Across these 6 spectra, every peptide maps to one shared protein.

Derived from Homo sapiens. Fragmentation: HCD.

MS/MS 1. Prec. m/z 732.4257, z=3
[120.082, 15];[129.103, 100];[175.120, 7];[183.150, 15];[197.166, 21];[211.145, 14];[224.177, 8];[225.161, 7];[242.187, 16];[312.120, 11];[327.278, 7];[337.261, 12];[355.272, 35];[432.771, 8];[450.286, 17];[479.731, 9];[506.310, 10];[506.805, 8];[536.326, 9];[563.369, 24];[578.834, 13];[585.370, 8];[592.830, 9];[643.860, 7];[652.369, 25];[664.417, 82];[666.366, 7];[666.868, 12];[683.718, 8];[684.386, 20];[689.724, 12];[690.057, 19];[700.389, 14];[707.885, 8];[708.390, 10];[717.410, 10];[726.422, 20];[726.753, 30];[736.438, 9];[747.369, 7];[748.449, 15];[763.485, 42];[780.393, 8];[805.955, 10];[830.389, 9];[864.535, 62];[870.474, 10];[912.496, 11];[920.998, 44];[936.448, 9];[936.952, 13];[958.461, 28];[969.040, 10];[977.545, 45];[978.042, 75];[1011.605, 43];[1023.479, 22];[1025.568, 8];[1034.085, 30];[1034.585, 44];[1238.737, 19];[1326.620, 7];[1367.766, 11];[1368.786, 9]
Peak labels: y3 450.286, y4 563.369, y5 664.417, y6 763.485, y7 864.535, y7++ 432.771, y8 1011.605, y8++ 506.310, y11 1238.737, y12 1367.766, y12++ 684.386, y13++ 748.449, y14++ 805.955, y15++ 870.474, y16++ 920.998, y17++ 977.545, y18++ 1034.085, y18+++ 689.724, b2 242.187, b3 355.272, b5 585.370, b6 700.389, b11++ 592.830, b12++ 666.366, y1-H2O 129.103, y16-NH3++ 912.496, y17-NH3++ 969.040, y18-NH3++ 1025.568, b2-H2O 224.177, b2-NH3 225.161, b3-H2O 337.261, b13-H2O++ 707.885, a3 327.278, precursor-H2O+++ 726.422, precursor-NH3+++ 726.753, F immonium 120.082, y18+++ iso1 690.057, b13-H2O++ iso1 708.390, y17++ iso1 978.042, y18++ iso1 1034.585
Shortlist:
1. KLITEDKEGGLFTVTLFRK (99%)

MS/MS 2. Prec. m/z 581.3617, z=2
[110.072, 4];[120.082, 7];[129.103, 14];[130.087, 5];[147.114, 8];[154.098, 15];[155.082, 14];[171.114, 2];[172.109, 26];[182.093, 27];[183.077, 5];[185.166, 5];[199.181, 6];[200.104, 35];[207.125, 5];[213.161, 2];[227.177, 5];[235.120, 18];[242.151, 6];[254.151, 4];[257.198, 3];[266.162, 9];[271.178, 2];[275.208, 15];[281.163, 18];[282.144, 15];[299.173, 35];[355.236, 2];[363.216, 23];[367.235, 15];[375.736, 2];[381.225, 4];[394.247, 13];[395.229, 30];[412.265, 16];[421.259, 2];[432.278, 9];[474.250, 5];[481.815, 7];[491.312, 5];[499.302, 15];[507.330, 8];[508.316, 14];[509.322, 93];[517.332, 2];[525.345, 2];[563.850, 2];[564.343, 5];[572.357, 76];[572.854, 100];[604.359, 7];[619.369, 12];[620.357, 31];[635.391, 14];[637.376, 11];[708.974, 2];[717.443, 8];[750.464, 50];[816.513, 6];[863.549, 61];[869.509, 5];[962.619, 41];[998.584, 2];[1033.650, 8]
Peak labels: y1 147.114, y2 275.208, y3 412.265, y4 509.322, y5 637.376, y6++ 375.736, y7 863.549, y7++ 432.278, y8 962.619, y8++ 481.815, y9 1033.650, y9++ 517.332, b2 200.104, b3 299.173, b5 525.345, b7 750.464, y1-H2O 129.103, y1-NH3 130.087, y2-H2O 257.198, y4-H2O 491.312, y5-NH3 620.357, b2-H2O 182.093, b2-NH3 183.077, b3-H2O 281.163, b3-NH3 282.144, b4-H2O 394.247, b4-NH3 395.229, b5-H2O 507.330, b5-NH3 508.316, b6-H2O 635.391, b8-H2O 869.509, b9-NH3 998.584, b9-H2O++ 499.302, a2 172.109, a3 271.178, precursor-H2O++ 572.357, precursor-NH3++ 572.854, int AV 171.114, int VL-CO 185.166, int LL-CO 199.181, int PH-CO 207.125, int VL 213.161, int LL 227.177, int PH 235.120, int LQ 242.151, int HK 266.162, int LLQ 355.236, int PHK 363.216, H immonium 110.072
Shortlist:
1. QAVLLQPHKK (99%)

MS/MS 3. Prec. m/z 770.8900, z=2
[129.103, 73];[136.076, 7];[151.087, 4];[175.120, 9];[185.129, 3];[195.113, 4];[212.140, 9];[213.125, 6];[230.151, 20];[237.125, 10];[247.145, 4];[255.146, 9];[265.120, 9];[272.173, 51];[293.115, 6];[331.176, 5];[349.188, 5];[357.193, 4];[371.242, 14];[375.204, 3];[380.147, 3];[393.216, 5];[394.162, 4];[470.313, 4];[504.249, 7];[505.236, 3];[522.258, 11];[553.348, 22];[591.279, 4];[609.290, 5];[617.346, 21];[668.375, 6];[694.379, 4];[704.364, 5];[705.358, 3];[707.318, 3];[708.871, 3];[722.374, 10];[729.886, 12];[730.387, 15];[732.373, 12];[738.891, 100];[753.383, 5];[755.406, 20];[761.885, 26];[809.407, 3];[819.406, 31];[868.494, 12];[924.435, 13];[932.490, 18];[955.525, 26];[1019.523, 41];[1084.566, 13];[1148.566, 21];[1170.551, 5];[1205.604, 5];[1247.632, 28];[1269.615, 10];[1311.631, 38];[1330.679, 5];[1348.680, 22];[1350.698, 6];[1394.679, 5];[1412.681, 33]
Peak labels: y1 175.120, y2 272.173, y3 371.242, y4 470.313, y5 617.346, y6 732.373, y7 819.406, y8 932.490, y9 1019.523, y10 1148.566, y11 1311.631, y12 1412.681, b2 230.151, b3 393.216, b4 522.258, b5 609.290, b6 722.374, b7 809.407, b8 924.435, b11 1269.615, y2-NH3 255.146, y5-CH4SO 553.348, y6-CH4SO 668.375, y7-CH4SO 755.406, y8-CH4SO 868.494, y9-CH4SO 955.525, y10-CH4SO 1084.566, y11-CH4SO 1247.632, y12-CH4SO 1348.680, y12-H2O 1394.679, b2-H2O 212.140, b2-NH3 213.125, b3-H2O 375.204, b4-H2O 504.249, b4-NH3 505.236, b5-H2O 591.279, b6-H2O 704.364, b11-CH4SO 1205.604, a6 694.379, precursor-CH4SO++ 738.891, precursor-H2O++ 761.885, int TY-CO 237.125, int TY 265.120, int YE 293.115, int YES 380.147, int TYE 394.162, Y immonium 136.076
Shortlist:
1. KTYESLSDM(+15.99)VVPR (99%)

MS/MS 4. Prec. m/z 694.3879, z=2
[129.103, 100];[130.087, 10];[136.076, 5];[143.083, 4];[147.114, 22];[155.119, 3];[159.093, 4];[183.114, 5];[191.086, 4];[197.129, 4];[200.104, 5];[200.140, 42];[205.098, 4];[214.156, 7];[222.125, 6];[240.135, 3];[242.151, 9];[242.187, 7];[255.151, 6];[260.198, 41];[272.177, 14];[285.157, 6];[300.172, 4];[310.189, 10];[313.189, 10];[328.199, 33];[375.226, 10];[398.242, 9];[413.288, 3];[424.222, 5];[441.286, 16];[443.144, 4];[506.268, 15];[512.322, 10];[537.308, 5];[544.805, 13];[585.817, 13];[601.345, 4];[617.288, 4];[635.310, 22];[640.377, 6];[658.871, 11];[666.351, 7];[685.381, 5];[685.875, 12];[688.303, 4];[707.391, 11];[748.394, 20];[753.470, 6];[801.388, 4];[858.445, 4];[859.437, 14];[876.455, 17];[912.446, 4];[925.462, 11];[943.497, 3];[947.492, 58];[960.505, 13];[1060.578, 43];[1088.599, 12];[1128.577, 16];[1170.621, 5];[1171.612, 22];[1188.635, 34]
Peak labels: y1 147.114, y2 260.198, y3 375.226, y4 506.268, y5 635.310, y6 748.394, y7 876.455, y8 947.492, y9 1060.578, y10 1188.635, y11++ 658.871, b2 200.140, b3 328.199, b4 441.286, b5 512.322, b6 640.377, b7 753.470, b10 1128.577, y1-H2O 129.103, y1-NH3 130.087, y2-H2O 242.187, y7-H2O 858.445, y10-H2O 1170.621, y10-NH3 1171.612, y10-H2O++ 585.817, b2-NH3 183.114, b3-H2O 310.189, a4 413.288, precursor-H2O++ 685.381, precursor-NH3++ 685.875, int AQ 200.104, int QL-CO 214.156, int QL 242.151, int QLA 313.189
Shortlist:
1. AKQLAQIEMDLK (99%)

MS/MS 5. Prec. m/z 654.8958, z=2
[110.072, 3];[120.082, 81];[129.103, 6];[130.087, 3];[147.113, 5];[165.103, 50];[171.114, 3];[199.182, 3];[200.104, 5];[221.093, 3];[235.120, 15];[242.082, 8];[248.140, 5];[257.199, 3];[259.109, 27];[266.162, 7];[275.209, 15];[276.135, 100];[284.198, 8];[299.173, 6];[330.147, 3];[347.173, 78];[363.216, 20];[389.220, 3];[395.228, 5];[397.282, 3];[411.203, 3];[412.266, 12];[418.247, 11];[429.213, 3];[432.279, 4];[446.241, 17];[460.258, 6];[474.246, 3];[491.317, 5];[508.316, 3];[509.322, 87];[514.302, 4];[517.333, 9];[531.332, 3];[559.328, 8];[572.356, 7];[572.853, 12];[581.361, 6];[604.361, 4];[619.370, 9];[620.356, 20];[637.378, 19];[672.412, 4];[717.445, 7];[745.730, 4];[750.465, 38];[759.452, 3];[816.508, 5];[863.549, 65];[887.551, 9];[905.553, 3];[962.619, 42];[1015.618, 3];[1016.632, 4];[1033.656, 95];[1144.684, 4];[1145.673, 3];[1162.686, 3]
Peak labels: y1 147.113, y2 275.209, y3 412.266, y4 509.322, y5 637.378, y6 750.465, y7 863.549, y7++ 432.279, y8 962.619, y9 1033.656, y9++ 517.333, y10++ 581.361, b2 276.135, b3 347.173, b4 446.241, b5 559.328, b6 672.412, b10 1162.686, y1-H2O 129.103, y1-NH3 130.087, y2-H2O 257.199, y5-NH3 620.356, y9-NH3 1016.632, y10-NH3++ 572.853, b2-NH3 259.109, b3-NH3 330.147, b4-NH3 429.213, a2 248.140, a4 418.247, a5 531.332, int AV 171.114, int QA 200.104, int PH 235.120, int HK 266.162, int AVL 284.198, int QAV 299.173, int PHK 363.216, int AVLL 397.282, H immonium 110.072, F immonium 120.082
Shortlist:
1. FQAVLLQPHKK (99%)

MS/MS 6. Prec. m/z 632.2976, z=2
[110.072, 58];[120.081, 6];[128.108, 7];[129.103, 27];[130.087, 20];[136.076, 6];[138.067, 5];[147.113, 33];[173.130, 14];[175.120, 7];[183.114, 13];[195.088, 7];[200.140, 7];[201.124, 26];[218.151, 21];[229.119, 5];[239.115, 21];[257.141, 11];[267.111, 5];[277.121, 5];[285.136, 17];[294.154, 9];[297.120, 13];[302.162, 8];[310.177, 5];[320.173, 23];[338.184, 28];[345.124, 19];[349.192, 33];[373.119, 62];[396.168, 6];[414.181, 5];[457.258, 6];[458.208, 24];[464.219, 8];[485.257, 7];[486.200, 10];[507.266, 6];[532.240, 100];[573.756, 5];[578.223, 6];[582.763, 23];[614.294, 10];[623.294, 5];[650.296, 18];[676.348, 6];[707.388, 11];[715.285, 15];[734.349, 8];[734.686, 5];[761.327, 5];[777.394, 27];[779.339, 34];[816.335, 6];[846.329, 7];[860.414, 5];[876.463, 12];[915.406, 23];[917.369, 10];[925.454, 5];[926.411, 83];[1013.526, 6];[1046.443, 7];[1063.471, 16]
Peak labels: y1 147.113, y2 218.151, y3 349.192, y4 464.219, y5 650.296, y6 779.339, y7 926.411, y8 1063.471, y8++ 532.240, y9++ 582.763, b2 201.124, b3 338.184, b4 485.257, b5 614.294, b7 915.406, b7++ 458.208, b8 1046.443, y1-H2O 129.103, y1-NH3 130.087, y2-H2O 200.140, y6-H2O 761.327, y9-H2O++ 573.756, b2-H2O 183.114, b3-H2O 320.173, a2 173.130, a4 457.258, precursor-H2O++ 623.294, int TH 239.115, int HF-CO 257.141, int FE 277.121, int HF 285.136, int HFE-H2O 396.168, int HFE 414.181, int FEWD 578.223, H immonium 110.072, F immonium 120.081
Shortlist:
1. VTHFEWDMAK (99%)

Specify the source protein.
V-type proton ATPase subunit C 2 (ATP6V1C2, Q8NEY4).

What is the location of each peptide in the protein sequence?
VTHFEWDMAK (101-110), AKQLAQIEMDLK (125-136), KTYESLSDMVVPR (198-210), KLITEDKEGGLFTVTLFRK (213-231), FQAVLLQPHKK (361-371), QAVLLQPHKK (362-371).

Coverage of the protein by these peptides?
Of 427 residues, they cover 65 (15%).